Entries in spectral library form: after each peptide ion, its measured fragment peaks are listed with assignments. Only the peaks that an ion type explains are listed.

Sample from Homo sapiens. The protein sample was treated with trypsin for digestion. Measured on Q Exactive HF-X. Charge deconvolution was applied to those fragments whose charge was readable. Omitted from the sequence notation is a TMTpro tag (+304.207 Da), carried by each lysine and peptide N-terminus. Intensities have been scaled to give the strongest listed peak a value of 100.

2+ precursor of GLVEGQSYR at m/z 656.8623
m/z=112.087 | y=3 | ion=immonium R-17
m/z=136.076 | y=10 | ion=immonium Y
m/z=158.093 | y=8 | ion=y(1)-17
m/z=175.119 | y=26 | ion=y(1)
m/z=273.119 | y=2 | ion=int GQS
m/z=297.119 | y=2 | ion=int EGQ-18
m/z=305.214 | y=7 | ion=tag ion
m/z=315.130 | y=2 | ion=int EGQ
m/z=321.156 | y=6 | ion=y(2)-17
m/z=338.182 | y=4 | ion=y(2)
m/z=362.236 | y=6 | ion=b(1)
m/z=408.188 | y=5 | ion=y(3)-17
m/z=425.215 | y=4 | ion=y(3)
m/z=447.325 | y=3 | ion=a(2)
m/z=475.321 | y=11 | ion=b(2)
m/z=546.392 | y=2 | ion=a(3)
m/z=553.273 | y=2 | ion=y(4)
m/z=574.389 | y=14 | ion=b(3)
m/z=593.269 | y=3 | ion=y(5)-17
m/z=610.295 | y=36 | ion=y(5)
m/z=703.432 | y=11 | ion=b(4)
m/z=739.338 | y=4 | ion=y(6)
m/z=760.453 | y=5 | ion=b(5)
m/z=838.406 | y=5 | ion=y(7)
m/z=860.518 | y=2 | ion=a(6)
m/z=888.511 | y=4 | ion=b(6)
m/z=951.491 | y=4 | ion=y(8)
m/z=957.534 | y=3 | ion=b(7)-18
m/z=975.545 | y=3 | ion=b(7)
m/z=1312.717 | y=100 | ion=prec
How sure: 99%

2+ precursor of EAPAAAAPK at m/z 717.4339
m/z=141.102 | y=2 | ion=int AP-28
m/z=169.097 | y=5 | ion=int AP
m/z=240.134 | y=6 | ion=int APA
m/z=305.214 | y=13 | ion=tag ion
m/z=311.171 | y=7 | ion=int APAA
m/z=382.209 | y=6 | ion=int PAAAA
m/z=406.262 | y=8 | ion=a(1)
m/z=434.257 | y=51 | ion=b(1)
m/z=451.321 | y=12 | ion=y(1)
m/z=477.300 | y=8 | ion=a(2)
m/z=505.295 | y=45 | ion=b(2)
m/z=548.373 | y=100 | ion=y(2)
m/z=602.350 | y=3 | ion=b(3)
m/z=619.411 | y=23 | ion=y(3)
m/z=645.388 | y=5 | ion=a(4)
m/z=673.384 | y=14 | ion=b(4)
m/z=690.447 | y=9 | ion=y(4)
m/z=744.422 | y=25 | ion=b(5)
m/z=761.486 | y=7 | ion=y(5)
m/z=787.463 | y=3 | ion=a(6)
m/z=815.459 | y=35 | ion=b(6)
m/z=832.521 | y=4 | ion=y(6)
m/z=858.499 | y=3 | ion=a(7)
m/z=886.496 | y=36 | ion=b(7)
m/z=929.576 | y=20 | ion=y(7)
m/z=1000.612 | y=4 | ion=y(8)
m/z=1433.858 | y=40 | ion=prec
How sure: 99%

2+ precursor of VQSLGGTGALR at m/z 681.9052
m/z=112.087 | y=7 | ion=immonium R-17
m/z=158.093 | y=12 | ion=y(1)-17
m/z=175.119 | y=57 | ion=y(1)
m/z=198.087 | y=3 | ion=int GGT-18
m/z=216.098 | y=3 | ion=int GGT
m/z=271.176 | y=9 | ion=y(2)-17
m/z=288.203 | y=7 | ion=y(2)
m/z=305.214 | y=25 | ion=tag ion
m/z=376.288 | y=15 | ion=a(1)
m/z=399.235 | y=3 | ion=y(4)-17
m/z=404.283 | y=26 | ion=b(1)
m/z=416.261 | y=5 | ion=y(4)
m/z=532.342 | y=11 | ion=b(2)
m/z=574.331 | y=3 | ion=y(6)
m/z=601.365 | y=3 | ion=b(3)-18
m/z=614.327 | y=4 | ion=y(7)-17
m/z=619.374 | y=12 | ion=b(3)
m/z=631.354 | y=9 | ion=y(7)
m/z=732.458 | y=8 | ion=b(4)
m/z=744.437 | y=9 | ion=y(8)
m/z=789.480 | y=3 | ion=b(5)
m/z=831.469 | y=13 | ion=y(9)
m/z=941.515 | y=4 | ion=y(10)-18
m/z=942.500 | y=6 | ion=y(10)-17
m/z=959.528 | y=28 | ion=y(10)
m/z=1004.571 | y=4 | ion=b(8)
m/z=1075.609 | y=7 | ion=b(9)
m/z=1362.804 | y=100 | ion=prec
How sure: 99%

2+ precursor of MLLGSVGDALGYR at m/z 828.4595
m/z=112.087 | y=4 | ion=immonium R-17
m/z=136.076 | y=16 | ion=immonium Y
m/z=158.093 | y=10 | ion=y(1)-17
m/z=175.119 | y=37 | ion=y(1)
m/z=244.093 | y=3 | ion=int GDA
m/z=305.214 | y=27 | ion=tag ion
m/z=321.156 | y=4 | ion=y(2)-17
m/z=338.183 | y=4 | ion=y(2)
m/z=378.177 | y=8 | ion=y(3)-17
m/z=395.204 | y=5 | ion=y(3)
m/z=408.260 | y=12 | ion=a(1)
m/z=436.255 | y=30 | ion=b(1)
m/z=491.261 | y=3 | ion=y(4)-17
m/z=508.288 | y=6 | ion=y(4)
m/z=521.346 | y=4 | ion=a(2)
m/z=549.340 | y=20 | ion=b(2)
m/z=579.326 | y=100 | ion=y(5)
m/z=662.423 | y=13 | ion=b(3)
m/z=719.445 | y=6 | ion=b(4)
m/z=751.376 | y=6 | ion=y(7)
m/z=806.476 | y=7 | ion=b(5)
m/z=937.473 | y=4 | ion=y(9)
m/z=994.495 | y=23 | ion=y(10)
m/z=1077.594 | y=13 | ion=b(8)
m/z=1107.583 | y=20 | ion=y(11)
m/z=1148.631 | y=6 | ion=b(9)
m/z=1220.663 | y=21 | ion=y(12)
m/z=1655.912 | y=66 | ion=prec
How sure: 99%

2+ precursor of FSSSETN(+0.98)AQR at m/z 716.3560
m/z=112.087 | y=2 | ion=immonium R-17
m/z=158.092 | y=3 | ion=y(1)-17
m/z=175.119 | y=28 | ion=y(1)
m/z=286.151 | y=4 | ion=y(2)-17
m/z=303.178 | y=3 | ion=y(2)
m/z=305.214 | y=7 | ion=tag ion
m/z=357.188 | y=3 | ion=y(3)-17
m/z=374.215 | y=100 | ion=y(3)
m/z=424.287 | y=4 | ion=a(1)
m/z=452.284 | y=9 | ion=b(1)
m/z=471.232 | y=7 | ion=y(4)-18
m/z=472.214 | y=3 | ion=y(4)-17
m/z=489.242 | y=9 | ion=y(4)
m/z=539.314 | y=4 | ion=b(2)
m/z=590.289 | y=8 | ion=y(5)
m/z=626.347 | y=3 | ion=b(3)
m/z=695.370 | y=2 | ion=b(4)-18
m/z=707.348 | y=2 | ion=prec-18^2+
m/z=713.379 | y=3 | ion=b(4)
m/z=806.362 | y=2 | ion=y(7)
m/z=842.422 | y=9 | ion=b(5)
m/z=943.466 | y=4 | ion=b(6)
m/z=980.427 | y=7 | ion=y(9)
m/z=1058.497 | y=19 | ion=b(7)
m/z=1129.531 | y=3 | ion=b(8)
m/z=1431.703 | y=96 | ion=prec
How sure: 99%

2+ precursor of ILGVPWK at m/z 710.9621
m/z=305.214 | y=54 | ion=tag ion
m/z=390.304 | y=53 | ion=a(1)
m/z=418.299 | y=81 | ion=b(1)
m/z=451.320 | y=92 | ion=y(1)
m/z=531.383 | y=33 | ion=b(2)
m/z=588.405 | y=100 | ion=b(3)
m/z=637.400 | y=18 | ion=y(2)
m/z=659.478 | y=36 | ion=a(4)
m/z=687.474 | y=31 | ion=b(4)
m/z=734.453 | y=77 | ion=y(3)
m/z=833.524 | y=7 | ion=y(4)
m/z=1003.631 | y=13 | ion=y(6)
How sure: 99%